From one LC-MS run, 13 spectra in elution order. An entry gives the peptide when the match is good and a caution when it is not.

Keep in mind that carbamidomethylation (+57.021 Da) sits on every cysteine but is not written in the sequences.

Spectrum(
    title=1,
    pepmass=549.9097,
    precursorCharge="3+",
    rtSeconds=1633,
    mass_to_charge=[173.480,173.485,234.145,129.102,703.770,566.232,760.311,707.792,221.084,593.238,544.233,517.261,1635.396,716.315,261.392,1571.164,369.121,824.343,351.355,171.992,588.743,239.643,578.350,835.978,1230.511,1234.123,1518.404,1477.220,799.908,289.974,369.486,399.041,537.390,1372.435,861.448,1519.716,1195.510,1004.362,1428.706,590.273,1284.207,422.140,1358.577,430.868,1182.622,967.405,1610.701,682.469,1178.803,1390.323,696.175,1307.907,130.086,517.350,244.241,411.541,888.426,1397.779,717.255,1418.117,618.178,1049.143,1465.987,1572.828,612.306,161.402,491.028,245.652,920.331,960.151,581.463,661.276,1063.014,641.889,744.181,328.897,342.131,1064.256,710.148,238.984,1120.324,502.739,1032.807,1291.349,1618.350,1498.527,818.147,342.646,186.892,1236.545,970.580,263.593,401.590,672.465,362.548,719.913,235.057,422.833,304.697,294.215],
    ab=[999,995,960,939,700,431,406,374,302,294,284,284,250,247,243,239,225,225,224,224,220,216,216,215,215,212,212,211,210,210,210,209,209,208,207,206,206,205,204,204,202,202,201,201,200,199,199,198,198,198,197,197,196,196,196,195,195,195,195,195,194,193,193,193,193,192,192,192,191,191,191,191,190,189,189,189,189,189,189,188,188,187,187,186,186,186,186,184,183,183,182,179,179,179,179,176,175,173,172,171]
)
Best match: KLDDDEYHDAPDSK, strong, 90%
Assigned peaks:
129.102  y1-H2O
130.086  y1-NH3
234.145  y2
517.261  y5
544.233  precursor-NH3³⁺
566.232  b9²⁺
588.743  y10²⁺
593.238  b10-NH3²⁺
703.770  y12²⁺
707.792  b12²⁺
716.315  b6
760.311  y13²⁺

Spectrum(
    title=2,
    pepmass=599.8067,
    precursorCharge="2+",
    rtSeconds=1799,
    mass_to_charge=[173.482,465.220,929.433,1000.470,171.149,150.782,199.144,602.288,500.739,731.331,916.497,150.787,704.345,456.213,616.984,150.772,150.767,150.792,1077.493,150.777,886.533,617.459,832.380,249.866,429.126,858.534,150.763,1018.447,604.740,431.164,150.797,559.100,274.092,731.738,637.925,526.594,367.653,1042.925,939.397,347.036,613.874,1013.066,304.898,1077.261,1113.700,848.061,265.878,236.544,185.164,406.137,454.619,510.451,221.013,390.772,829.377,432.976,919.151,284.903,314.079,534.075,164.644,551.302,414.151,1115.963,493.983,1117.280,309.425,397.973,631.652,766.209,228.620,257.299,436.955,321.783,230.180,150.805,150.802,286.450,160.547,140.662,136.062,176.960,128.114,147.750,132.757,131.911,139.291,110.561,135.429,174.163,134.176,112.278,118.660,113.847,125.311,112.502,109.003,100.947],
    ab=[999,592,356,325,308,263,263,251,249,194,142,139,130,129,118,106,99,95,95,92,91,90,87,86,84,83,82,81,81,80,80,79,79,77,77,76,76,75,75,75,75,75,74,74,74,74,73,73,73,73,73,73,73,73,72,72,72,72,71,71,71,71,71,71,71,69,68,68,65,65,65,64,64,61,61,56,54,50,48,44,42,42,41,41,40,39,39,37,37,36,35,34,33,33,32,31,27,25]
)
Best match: VVAPTEGGPSER, strong, 90%
Assigned peaks:
171.149  a2
199.144  b2
456.213  y9-H2O²⁺
465.220  y9²⁺
500.739  y10²⁺
602.288  y6
731.331  y7
832.380  y8
929.433  y9
1000.470  y10

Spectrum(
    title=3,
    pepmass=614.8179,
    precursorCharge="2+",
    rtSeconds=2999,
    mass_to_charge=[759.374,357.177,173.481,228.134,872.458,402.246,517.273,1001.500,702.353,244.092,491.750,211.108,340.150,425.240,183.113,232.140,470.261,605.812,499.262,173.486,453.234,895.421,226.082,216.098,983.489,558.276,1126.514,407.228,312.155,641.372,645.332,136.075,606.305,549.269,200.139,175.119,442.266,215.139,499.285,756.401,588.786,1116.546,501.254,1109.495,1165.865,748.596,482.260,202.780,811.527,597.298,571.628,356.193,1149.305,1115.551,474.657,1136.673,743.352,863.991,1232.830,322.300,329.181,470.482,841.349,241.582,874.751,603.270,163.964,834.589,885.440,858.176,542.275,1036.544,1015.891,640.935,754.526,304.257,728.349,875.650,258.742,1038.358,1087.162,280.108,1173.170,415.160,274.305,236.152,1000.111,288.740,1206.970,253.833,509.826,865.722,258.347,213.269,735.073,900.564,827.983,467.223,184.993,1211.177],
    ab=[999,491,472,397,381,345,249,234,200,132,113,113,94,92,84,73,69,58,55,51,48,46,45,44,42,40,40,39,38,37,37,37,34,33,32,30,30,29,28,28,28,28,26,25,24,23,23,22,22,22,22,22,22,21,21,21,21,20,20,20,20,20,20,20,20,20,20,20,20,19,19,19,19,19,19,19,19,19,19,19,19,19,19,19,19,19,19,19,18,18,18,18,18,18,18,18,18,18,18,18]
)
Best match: GEGLGDAAAVAAAR, moderate, 80%
Assigned peaks:
175.119  y1
216.098  a3
226.082  b3-H2O
244.092  b3
329.181  a4
357.177  b4
605.812  precursor-H2O²⁺
606.305  precursor-NH3²⁺
872.458  y10

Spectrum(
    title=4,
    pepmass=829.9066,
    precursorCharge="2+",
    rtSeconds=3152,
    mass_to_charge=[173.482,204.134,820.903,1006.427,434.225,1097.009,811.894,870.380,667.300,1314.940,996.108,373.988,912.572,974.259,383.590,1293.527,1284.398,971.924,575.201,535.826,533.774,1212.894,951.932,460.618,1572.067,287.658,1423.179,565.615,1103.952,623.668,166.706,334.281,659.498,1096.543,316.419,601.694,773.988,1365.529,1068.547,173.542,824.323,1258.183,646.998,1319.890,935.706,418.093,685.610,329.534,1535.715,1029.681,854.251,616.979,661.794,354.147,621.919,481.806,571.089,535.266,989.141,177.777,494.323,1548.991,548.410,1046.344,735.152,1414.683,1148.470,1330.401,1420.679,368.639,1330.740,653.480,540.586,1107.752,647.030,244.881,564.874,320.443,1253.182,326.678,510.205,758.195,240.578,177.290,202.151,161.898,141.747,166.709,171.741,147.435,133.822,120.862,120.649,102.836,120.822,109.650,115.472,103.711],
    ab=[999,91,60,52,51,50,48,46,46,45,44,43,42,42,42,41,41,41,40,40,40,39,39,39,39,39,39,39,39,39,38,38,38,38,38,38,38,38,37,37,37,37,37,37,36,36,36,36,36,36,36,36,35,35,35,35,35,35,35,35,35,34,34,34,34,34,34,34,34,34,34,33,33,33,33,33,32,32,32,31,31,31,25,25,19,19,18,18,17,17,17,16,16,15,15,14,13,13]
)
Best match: ATGETCHIIIETEGK, strong, 90%
Assigned peaks:
204.134  y2
434.225  y4
820.903  precursor-H2O²⁺
870.380  b8
1068.547  a10
1096.543  b10

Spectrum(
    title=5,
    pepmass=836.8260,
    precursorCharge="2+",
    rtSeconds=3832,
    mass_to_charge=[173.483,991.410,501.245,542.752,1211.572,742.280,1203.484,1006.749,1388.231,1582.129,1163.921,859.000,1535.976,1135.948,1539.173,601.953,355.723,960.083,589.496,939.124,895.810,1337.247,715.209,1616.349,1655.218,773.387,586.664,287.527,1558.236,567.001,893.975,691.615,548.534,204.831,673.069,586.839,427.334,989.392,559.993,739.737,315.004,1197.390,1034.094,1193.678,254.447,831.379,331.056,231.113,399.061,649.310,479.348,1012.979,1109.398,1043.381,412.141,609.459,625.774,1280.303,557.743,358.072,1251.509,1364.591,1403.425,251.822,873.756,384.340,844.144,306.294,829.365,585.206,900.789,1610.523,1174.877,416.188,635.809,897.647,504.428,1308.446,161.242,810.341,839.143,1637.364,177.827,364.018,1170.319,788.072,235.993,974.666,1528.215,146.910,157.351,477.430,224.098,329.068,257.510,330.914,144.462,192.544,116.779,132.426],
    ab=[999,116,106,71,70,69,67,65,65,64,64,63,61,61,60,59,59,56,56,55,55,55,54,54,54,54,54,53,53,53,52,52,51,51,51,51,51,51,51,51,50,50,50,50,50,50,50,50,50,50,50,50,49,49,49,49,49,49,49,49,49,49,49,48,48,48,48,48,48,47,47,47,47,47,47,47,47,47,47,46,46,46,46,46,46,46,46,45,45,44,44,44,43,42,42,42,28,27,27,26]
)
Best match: EFEEM(ox)CAQMYYR, strong, 90%
Assigned peaks:
416.188  y6²⁺
501.245  y3
831.379  y6
991.410  y7
1203.484  y9-CH4SO

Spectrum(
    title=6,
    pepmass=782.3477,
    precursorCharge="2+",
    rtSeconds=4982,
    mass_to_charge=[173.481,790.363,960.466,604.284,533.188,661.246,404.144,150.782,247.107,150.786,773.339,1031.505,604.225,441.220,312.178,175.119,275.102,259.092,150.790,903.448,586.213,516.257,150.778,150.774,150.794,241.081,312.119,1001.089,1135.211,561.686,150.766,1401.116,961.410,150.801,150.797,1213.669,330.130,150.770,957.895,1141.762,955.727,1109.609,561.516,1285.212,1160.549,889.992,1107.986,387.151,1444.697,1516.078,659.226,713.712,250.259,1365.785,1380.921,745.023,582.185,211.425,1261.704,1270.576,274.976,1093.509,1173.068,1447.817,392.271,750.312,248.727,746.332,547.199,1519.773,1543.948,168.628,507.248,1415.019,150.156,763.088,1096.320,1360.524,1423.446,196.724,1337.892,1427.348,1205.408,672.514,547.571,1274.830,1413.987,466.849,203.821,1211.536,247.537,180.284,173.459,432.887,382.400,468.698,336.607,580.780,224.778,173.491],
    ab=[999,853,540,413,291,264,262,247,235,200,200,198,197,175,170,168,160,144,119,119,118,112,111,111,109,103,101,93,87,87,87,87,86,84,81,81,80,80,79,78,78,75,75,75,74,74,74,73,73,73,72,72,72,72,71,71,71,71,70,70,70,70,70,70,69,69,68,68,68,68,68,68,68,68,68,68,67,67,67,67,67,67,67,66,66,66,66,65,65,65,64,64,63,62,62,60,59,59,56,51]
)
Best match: (pyro)-QYEEAGIWYEHR, very strong, 99%
Assigned peaks:
175.119  y1
247.107  a2
275.102  b2
312.119  internal EEA-H2O
312.178  y2
330.130  internal EEA
387.151  internal EEAG
404.144  b3
441.220  y3
507.248  y8-H2O²⁺
516.257  y8²⁺
533.188  b4
580.780  y9²⁺
586.213  b5-H2O
604.225  b5
604.284  y4
661.246  b6
773.339  precursor-H2O²⁺
790.363  y5
903.448  y6
960.466  y7
1031.505  y8
1160.549  y9

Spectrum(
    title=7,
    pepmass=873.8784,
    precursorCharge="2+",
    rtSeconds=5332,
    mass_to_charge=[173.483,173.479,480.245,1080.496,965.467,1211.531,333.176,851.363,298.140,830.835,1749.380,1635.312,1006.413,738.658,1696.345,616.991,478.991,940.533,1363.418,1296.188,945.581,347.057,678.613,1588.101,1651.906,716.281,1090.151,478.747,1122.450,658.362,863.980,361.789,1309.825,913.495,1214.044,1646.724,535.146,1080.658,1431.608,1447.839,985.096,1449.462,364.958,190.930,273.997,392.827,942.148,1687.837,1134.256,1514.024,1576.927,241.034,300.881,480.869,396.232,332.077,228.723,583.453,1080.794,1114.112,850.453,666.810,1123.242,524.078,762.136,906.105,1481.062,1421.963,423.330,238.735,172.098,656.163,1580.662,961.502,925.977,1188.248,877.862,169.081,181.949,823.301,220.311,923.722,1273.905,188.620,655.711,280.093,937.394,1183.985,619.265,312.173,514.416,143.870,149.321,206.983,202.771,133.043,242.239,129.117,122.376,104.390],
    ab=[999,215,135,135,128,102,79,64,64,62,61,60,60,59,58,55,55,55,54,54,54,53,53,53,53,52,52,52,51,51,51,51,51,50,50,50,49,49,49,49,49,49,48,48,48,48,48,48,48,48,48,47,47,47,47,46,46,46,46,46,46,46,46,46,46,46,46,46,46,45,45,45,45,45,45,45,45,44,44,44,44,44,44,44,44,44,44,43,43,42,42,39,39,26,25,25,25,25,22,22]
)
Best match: IDCFMDGNTNVFGEK, strong, 90%
Assigned peaks:
133.043  imm. C(cam)
333.176  y3
480.245  y4
965.467  y9
1080.496  y10
1211.531  y11

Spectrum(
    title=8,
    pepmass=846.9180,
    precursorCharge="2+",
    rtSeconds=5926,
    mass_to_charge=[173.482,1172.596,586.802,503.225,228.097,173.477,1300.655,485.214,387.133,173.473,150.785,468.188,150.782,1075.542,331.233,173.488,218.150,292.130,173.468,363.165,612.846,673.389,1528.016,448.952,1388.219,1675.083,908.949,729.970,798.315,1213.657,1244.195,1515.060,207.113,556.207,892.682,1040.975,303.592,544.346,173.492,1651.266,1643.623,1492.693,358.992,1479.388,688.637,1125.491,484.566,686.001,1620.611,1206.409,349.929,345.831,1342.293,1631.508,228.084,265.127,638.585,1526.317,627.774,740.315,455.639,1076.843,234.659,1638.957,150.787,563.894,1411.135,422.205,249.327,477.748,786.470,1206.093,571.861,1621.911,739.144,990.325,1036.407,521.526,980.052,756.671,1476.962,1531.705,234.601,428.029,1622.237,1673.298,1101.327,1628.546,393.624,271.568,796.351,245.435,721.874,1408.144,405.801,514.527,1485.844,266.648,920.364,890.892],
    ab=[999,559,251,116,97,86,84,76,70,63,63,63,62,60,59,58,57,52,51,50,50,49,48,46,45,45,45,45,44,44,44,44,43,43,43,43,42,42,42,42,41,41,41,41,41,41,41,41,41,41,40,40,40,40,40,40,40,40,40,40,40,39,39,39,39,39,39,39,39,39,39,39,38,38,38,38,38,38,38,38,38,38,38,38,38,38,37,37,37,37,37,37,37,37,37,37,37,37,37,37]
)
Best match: GTSFGAPCELENVLAK, very strong, 99%
Assigned peaks:
218.150  y2
228.097  b3-H2O
292.130  internal SFG
331.233  y3
363.165  internal SFGA
387.133  internal PCE
503.225  b6-H2O
544.346  y5
586.802  y10²⁺
673.389  y6
786.470  y7
1075.542  y9
1172.596  y10
1300.655  y12

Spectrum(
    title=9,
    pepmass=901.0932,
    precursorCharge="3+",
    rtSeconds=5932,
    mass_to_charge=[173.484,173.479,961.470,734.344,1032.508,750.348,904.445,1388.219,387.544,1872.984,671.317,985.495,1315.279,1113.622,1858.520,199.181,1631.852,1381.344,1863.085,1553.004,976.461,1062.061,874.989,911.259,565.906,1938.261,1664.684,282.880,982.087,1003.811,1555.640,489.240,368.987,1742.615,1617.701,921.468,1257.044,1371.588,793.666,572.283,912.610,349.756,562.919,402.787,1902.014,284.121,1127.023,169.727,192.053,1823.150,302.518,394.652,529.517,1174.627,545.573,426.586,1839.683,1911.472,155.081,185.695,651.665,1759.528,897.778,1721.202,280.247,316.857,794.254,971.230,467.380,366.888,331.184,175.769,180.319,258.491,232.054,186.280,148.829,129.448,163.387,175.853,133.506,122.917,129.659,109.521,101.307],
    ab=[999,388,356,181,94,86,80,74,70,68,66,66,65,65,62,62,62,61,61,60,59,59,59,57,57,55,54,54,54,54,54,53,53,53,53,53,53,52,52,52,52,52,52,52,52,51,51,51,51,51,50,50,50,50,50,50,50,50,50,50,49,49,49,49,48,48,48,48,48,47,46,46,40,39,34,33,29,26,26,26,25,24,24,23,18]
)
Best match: LLYECAPM(ox)SFIAEQAGGLGSTGQER, strong, 90%
Assigned peaks:
199.181  a2
489.240  y4
572.283  y5-H2O
734.344  y7
750.348  b6
904.445  y9
961.470  y10
976.461  y19²⁺
1032.508  y11

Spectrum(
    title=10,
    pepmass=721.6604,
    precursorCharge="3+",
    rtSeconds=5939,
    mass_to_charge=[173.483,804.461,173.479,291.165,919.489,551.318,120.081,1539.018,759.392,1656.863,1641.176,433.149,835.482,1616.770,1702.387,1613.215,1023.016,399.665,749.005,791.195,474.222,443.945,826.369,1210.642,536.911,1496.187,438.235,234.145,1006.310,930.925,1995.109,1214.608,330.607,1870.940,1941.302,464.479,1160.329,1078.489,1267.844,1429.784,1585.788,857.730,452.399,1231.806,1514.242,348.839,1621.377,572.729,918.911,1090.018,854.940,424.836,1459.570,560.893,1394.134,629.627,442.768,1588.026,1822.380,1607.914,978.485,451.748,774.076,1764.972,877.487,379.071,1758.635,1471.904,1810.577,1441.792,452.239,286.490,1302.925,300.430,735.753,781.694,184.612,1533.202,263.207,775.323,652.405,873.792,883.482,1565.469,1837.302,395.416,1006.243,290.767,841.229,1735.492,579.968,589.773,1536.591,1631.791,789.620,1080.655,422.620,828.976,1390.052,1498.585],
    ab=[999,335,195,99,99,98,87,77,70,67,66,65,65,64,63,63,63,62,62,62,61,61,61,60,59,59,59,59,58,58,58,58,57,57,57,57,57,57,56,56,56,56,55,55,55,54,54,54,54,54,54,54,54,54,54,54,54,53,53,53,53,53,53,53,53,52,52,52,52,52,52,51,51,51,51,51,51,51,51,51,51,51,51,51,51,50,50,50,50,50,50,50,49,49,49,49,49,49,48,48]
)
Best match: CGTNFAFQGNM(ox)DPGVLFGSK, strong, 90%
Assigned peaks:
120.081  imm. F
234.145  y2
291.165  y3
433.149  b4
438.235  y4
551.318  y5
804.461  y8
919.489  y9

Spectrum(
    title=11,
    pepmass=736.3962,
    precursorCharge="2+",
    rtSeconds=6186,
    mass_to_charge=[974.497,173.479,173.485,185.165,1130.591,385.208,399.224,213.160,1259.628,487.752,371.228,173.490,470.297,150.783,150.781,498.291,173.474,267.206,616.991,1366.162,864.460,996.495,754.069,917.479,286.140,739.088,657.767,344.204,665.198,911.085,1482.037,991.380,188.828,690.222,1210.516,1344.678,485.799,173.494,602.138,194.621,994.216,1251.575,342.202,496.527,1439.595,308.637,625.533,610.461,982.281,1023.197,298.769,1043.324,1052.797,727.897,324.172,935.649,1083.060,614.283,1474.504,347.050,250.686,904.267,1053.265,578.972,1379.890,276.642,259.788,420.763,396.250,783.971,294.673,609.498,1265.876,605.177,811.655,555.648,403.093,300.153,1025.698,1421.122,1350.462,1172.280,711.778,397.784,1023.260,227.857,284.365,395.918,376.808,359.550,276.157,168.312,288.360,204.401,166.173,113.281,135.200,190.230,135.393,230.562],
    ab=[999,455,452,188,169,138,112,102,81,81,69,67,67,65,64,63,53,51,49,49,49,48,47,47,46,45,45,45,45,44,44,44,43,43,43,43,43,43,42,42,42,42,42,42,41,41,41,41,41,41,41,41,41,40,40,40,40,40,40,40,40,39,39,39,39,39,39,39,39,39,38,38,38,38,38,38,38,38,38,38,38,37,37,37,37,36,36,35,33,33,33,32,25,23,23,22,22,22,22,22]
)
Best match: VIEGVPETLDMLR, strong, 90%
Assigned peaks:
185.165  a2
213.160  b2
286.140  internal EGV
300.153  internal IEG
342.202  b3
371.228  a4
399.224  b4
470.297  a5
487.752  y8²⁺
498.291  b5
974.497  y8
1130.591  y10
1259.628  y11

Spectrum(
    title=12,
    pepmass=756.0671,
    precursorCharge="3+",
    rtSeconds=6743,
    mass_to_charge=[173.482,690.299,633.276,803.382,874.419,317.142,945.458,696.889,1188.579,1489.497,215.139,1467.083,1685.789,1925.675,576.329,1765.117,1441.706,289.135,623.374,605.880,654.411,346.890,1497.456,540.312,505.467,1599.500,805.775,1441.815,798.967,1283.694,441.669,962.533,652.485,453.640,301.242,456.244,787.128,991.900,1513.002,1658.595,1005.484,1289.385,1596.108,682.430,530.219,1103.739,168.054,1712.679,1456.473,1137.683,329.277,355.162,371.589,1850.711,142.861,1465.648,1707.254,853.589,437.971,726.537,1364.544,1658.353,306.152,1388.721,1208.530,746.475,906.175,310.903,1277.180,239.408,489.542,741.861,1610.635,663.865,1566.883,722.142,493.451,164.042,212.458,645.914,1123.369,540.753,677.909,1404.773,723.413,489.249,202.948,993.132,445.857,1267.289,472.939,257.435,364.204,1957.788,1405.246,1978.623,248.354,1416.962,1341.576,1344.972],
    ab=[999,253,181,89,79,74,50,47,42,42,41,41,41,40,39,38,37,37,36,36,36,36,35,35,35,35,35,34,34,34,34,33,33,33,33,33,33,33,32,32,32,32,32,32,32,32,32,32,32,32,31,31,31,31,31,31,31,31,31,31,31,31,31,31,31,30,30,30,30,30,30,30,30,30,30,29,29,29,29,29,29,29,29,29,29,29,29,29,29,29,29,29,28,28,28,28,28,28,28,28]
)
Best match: ELPAVLGLEGVGSVAALGPGCSGR, strong, 90%
Assigned peaks:
215.139  a2
317.142  y6²⁺
623.374  b6
633.276  y6
690.299  y7
803.382  y8
874.419  y9
945.458  y10
1188.579  y13

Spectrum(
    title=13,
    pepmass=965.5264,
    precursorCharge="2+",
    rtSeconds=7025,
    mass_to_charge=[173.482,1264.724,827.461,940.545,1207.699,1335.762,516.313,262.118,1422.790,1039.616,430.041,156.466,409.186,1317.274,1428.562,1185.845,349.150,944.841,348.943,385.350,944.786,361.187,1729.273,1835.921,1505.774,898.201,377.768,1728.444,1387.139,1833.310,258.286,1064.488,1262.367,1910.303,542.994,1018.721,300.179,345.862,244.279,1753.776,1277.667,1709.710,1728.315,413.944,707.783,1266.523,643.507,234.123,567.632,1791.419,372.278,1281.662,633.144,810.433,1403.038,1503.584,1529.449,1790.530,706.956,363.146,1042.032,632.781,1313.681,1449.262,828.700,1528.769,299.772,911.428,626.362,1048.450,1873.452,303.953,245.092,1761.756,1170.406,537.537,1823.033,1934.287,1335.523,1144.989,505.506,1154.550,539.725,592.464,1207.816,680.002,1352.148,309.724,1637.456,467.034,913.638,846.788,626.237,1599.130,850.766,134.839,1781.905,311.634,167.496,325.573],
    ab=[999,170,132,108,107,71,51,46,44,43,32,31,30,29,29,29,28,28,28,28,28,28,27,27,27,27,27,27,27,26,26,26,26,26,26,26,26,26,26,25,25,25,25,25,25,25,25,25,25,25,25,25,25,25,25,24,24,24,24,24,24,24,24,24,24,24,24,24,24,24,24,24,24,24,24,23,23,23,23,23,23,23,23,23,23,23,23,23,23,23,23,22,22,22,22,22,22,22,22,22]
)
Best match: VFNFSAGPAVLPVDVLER, very strong, 99%
Assigned peaks:
361.187  b3
516.313  y4
810.433  y7-NH3
827.461  y7
940.545  y8
1039.616  y9
1207.699  y11
1264.724  y12
1335.762  y13
1422.790  y14

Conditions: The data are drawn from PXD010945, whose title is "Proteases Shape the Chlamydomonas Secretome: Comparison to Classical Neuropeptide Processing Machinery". Species: Chlamydomonas reinhardtii. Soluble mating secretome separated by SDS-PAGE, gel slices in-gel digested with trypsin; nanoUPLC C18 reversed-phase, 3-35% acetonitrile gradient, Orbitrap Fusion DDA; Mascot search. Sample details: material: soluble secretome of mating gametes; extract: SDS-PAGE gel slice, tryptic digest. Digestion of the proteins employed trypsin. Measured on Orbitrap Fusion (HCD).